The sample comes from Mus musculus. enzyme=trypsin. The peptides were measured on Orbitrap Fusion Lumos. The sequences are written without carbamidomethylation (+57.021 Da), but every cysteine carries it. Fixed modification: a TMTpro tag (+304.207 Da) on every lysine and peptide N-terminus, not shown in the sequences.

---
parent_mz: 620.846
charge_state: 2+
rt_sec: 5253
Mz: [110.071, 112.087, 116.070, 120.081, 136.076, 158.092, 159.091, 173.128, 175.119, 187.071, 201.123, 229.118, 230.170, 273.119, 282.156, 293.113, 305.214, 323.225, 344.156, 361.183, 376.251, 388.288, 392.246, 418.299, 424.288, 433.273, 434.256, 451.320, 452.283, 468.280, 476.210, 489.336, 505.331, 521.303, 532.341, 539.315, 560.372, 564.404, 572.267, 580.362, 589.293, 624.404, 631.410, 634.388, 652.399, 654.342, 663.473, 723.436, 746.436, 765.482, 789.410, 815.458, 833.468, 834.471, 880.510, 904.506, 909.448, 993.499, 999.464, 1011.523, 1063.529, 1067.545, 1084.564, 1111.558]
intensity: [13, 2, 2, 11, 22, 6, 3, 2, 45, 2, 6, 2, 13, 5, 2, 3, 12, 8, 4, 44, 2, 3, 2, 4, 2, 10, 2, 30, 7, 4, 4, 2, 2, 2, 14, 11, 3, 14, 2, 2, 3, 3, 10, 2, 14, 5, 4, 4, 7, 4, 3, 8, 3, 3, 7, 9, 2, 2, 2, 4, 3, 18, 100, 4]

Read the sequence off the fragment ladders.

With a charge of 2+, the precursor at m/z 620.846 amounts to 1239.677 Da as a neutral molecule.

Starting from water plus a proton (19.018), the y series reads from the C-terminus:
y1 175.119: +156.101 = R
y? 361.183: +186.064 = a gap that could be W, or A + D, or E + G
y? 476.210: +115.027 = D
y? 589.293: +113.083 = L/I
y? 789.410: +200.117 = a gap that could be L/I + S, or T + V
Remaining mass between the last y ion and MH+: 451.27 = F with the terminal +304.21

Here is the b series, read from the N-terminus and starting from a proton (1.007):
b1 452.283: +451.276 = F with the terminal +304.21
b2 539.315: +87.032 = S
b3 652.399: +113.084 = L/I
b4 765.482: +113.083 = L/I
b5 880.510: +115.028 = D
Subtracting water and the last b ion from MH+: 342.16 = a gap that could be R + W

That gives FSLLD[186.064 Da]R; these steps do not settle the rest. L is written for L/I.

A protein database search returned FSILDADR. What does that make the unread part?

The gap of 186.064 is AD, calculated 186.064.
Calculated mass 1239.678 Da; observed 1239.677 Da.

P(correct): 0.99
Assignments: y1+ 175.12 | y3+ 361.18 | y4+ 476.21 | y5+ 589.29 | y7+ 789.41 | b1+ 452.28 | b2+ 539.32 | b3+ 652.40 | b4+ 765.48 | b5+ 880.51 | y1-NH3+ 158.09 | y2-NH3+ 273.12 | y3-NH3+ 344.16 | y5-NH3+ 572.27 | b2-H2O+ 521.30 | b3-H2O+ 634.39 | a1+ 424.29 | a3+ 624.40 | R-NH3 immonium 112.09 | F immonium 120.08 | cleaved tag 305.21